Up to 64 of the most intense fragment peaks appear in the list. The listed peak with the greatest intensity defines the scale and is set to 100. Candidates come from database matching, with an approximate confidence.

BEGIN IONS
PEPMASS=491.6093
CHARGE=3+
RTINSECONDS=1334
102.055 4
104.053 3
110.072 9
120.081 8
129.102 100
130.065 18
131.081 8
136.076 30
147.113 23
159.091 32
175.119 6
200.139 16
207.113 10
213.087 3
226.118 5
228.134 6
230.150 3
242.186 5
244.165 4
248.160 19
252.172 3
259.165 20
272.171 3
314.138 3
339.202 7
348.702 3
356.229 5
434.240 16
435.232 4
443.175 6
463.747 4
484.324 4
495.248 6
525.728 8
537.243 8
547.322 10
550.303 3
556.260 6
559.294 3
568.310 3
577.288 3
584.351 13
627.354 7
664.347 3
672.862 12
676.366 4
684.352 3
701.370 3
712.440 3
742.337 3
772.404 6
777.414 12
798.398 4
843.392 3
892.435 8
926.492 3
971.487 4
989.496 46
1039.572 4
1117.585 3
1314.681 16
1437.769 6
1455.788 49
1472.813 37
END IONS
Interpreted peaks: 147.113 = y1 +K, 248.160 = y2 +T, 434.240 = y3 +W, 547.322 = y4 +I, 676.366 = y5 +E, 777.414 = y6 +T, 892.435 = y7 +D, 989.496 = y8 +P, 495.248 = y8^2, 1117.585 = y9 +K, 559.294 = y9^2, 672.862 = y11^2 +NL, 356.229 = b3 +KNL, 484.324 = b4 +K, 348.702 = b6^2 +PD, 926.492 = b8 +TE, 463.747 = b8^2, 1039.572 = b9 +I, 129.102 = y1-H2O, 230.150 = y2-H2O, 971.487 = y8-H2O, 664.347 = y11-NH3^2, 226.118 = b2-NH3, 339.202 = b3-NH3, 1472.813 = parent, 443.175 = int(PDTE), 556.260 = int(PDTEI), 742.337 = int(PDTEIW), 102.055 = imm E, 159.091 = imm W
Potential peptides:
  KNLKPDTEIWTK 99%
Modified residues: none; Elemental formula: C67H109N17O20; Matched intensity: 57%; Cleavages seen: 10 of 11; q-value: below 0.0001; Source protein: CENP-V/GFA domain-containing protein (SMACR_06573, A0A8S8ZSD7); Species: Sordaria macrospora; Order taken from the database: N2-L3

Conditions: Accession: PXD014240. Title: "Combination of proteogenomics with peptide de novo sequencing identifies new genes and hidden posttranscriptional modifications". The sample material stems from Sordaria macrospora. Conditions of this sample: strain: R19027 (wild type); genotype: wild type; genome: PRJNA391581; material: mycelium; time: 7 days; medium: BMM liquid medium; method: trypsin digestion, pH 8. Peptides were generated by digestion with trypsin.